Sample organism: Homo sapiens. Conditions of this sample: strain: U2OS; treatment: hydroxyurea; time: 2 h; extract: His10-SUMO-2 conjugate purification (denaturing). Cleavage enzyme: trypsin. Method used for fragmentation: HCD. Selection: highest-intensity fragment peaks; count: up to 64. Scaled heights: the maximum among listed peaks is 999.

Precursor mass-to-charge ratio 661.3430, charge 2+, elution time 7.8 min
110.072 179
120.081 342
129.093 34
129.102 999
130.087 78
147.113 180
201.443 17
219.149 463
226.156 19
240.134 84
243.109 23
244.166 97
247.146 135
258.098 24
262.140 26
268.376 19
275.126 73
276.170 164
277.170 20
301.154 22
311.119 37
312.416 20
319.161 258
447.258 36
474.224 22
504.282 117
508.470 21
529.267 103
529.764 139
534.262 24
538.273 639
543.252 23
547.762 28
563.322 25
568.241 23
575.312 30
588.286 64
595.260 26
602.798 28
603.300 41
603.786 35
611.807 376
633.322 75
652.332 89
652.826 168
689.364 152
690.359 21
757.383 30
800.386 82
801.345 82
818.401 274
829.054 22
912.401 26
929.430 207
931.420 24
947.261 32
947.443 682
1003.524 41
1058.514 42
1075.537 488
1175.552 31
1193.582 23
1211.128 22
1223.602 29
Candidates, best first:
- VFKEENQKGDK - 0.99
Modifications: none
Chemical formula: C57H92N16O20
Theoretical neutral mass: 1320.6674 Da
Bonds covered: 10 of 10
Residues whose order the peaks leave open: none
Fragment assignments:
- F immonium, 120.081
- y1-H2O, 129.102
- y1-NH3, 130.087
- y1, 147.113
- a2, 219.149
- int(NQ), 243.109
- b2, 247.146
- y2, 262.140
- int(FK), 276.170
- y3-H2O, 301.154
- y3, 319.161
- y4, 447.258
- y8++, 474.224
- b4, 504.282
- y9-H2O++, 529.267
- y9-NH3++, 529.764
- y9++, 538.273
- y5, 575.312
- b10++, 588.286
- y10-H2O++, 602.798
- y10-NH3++, 603.300
- y10++, 611.807
- b5, 633.322
- prec-H2O++, 652.332
- prec-NH3++, 652.826
- y6, 689.364
- y7-H2O, 800.386
- y7, 818.401
- y8-H2O, 929.430
- y8, 947.443
- b8, 1003.524
- y9-NH3, 1058.514
- y9, 1075.537